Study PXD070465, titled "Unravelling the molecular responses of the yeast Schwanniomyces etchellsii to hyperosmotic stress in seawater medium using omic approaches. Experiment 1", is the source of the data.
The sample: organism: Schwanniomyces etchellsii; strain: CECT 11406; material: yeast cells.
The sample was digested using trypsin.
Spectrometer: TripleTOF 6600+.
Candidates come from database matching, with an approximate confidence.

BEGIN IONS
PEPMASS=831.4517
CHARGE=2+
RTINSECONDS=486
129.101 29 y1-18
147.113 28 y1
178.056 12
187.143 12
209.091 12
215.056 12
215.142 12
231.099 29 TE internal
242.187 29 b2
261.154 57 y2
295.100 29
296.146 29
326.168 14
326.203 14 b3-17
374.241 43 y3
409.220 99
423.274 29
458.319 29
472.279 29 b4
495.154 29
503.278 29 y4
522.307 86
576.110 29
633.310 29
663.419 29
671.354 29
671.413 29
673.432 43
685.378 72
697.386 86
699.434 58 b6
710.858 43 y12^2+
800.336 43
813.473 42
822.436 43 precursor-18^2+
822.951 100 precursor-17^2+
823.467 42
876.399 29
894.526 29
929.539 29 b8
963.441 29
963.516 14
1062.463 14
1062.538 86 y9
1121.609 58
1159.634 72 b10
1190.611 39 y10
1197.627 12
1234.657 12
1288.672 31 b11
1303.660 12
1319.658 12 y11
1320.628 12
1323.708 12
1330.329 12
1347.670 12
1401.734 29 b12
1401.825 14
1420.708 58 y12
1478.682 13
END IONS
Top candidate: KITEKVTETEELNK
Confidence: confident
PTMs: none; Theoretical neutral mass: 1660.8883 Da; Share of listed intensity explained: 43%; Bonds covered: 10 of 13; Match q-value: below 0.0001; Measured neutral mass: 1660.889 Da; Order taken from the database: K1-I2, T7-E8, T9-E10